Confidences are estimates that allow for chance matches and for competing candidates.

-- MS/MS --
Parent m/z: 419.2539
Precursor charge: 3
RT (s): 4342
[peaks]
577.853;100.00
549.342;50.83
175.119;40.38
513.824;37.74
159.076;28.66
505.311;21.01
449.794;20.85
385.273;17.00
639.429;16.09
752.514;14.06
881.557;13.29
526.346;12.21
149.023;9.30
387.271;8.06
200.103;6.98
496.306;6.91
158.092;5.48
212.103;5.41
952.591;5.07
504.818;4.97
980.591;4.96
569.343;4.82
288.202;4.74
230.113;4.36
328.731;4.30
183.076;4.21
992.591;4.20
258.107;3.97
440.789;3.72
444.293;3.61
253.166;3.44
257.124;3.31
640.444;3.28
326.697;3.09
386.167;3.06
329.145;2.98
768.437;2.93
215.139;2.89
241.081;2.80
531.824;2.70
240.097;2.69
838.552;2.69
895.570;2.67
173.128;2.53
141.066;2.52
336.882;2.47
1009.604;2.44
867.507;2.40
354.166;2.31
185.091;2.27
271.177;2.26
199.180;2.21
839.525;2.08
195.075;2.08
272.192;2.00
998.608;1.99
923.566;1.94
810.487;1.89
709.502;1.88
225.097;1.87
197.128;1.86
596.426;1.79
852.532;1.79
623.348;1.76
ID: TGAQELLRVLR (confidence 99%)
PTMs: none; Formula: C54H98N18O16; Theoretical neutral mass: 1254.7408 Da; Error: -0.8 ppm; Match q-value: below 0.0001; Protein match: Gelsolin (GSN, Q28372); Residues: 565-575; Measured neutral mass: 1254.740 Da
Interpreted peaks: 577.85 y10++, 549.34 y9++, 175.12 y1, 513.82 y8++, 159.08 b2, 505.31 y8-NH3++, 449.79 y7++, 385.27 y6++, 639.43 y5-NH3, 752.51 y6-NH3, 881.56 y7-NH3, 526.35 y4-NH3, 387.27 y3, 200.10 internal-AQ, 158.09 y1-NH3, 212.10 b3-H2O, 504.82 y8-H2O++, 569.34 y10-NH3++, 288.20 y2, 230.11 b3, 328.73 y5++, 258.11 internal-QE, 440.79 y7-H2O++, 257.12 internal-GAQ, 386.17 internal-GAQE, 329.15 internal-AQE, 240.10 internal-QE-H2O, 141.07 b2-H2O, 1009.60 y8-NH3, 271.18 y2-NH3, 272.19 y4++

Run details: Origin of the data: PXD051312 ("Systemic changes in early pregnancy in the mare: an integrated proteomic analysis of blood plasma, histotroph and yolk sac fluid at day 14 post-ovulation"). Organism(s): Equus caballus. Protease for the digest: trypsin. Fragmented by HCD.